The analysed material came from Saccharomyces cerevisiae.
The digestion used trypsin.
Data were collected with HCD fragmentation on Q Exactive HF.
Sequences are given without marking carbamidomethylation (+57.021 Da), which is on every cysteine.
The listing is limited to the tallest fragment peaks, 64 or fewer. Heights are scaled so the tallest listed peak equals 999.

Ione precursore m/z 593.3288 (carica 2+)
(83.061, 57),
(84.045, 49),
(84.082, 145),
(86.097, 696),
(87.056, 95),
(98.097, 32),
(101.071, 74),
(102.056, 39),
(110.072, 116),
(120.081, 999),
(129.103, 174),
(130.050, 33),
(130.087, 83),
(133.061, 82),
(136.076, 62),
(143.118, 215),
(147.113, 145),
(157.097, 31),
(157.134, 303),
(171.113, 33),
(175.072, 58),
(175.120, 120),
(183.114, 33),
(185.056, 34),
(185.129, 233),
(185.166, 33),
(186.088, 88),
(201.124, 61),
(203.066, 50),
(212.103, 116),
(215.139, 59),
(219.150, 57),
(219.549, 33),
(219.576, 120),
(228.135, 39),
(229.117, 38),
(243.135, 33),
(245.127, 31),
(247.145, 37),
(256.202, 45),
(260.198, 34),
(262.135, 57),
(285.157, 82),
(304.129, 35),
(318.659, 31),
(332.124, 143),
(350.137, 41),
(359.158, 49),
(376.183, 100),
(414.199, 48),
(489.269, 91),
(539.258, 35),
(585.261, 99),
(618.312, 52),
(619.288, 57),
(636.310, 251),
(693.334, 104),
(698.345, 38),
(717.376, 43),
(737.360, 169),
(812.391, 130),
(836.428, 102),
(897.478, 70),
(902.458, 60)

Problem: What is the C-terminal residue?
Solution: Residue: lysine (K).

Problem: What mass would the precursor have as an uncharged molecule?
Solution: M = (m/z − 1.00728) × 2 = 1184.643 Da.

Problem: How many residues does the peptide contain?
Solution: It has 11 residues.

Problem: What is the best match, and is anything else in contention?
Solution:
1) ALVGQVEINDK [99%]

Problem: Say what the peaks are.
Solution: 84.045 imm(E-18); 84.082 imm(K-17); 86.097 imm(L/I); 87.056 imm(N); 101.071 imm(Q); 102.056 imm(E); 129.103 y1-18; 130.087 y1-17; 147.113 y1; 157.134 a2; 185.129 b2; 256.202 a3; 285.157 int(VGQ); 359.158 y3-17; 376.183 y3; 414.199 int(GQVE); 489.269 y4; 618.312 y5; 717.376 y6; 902.458 y8

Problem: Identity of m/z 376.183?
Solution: Ion: y3. m/z: 376.183. Corresponds to the last 3 residues (NDK), charge 1+.

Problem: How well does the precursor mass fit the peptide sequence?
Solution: The deviation from the calculated m/z of 593.3273 is +2.5 ppm.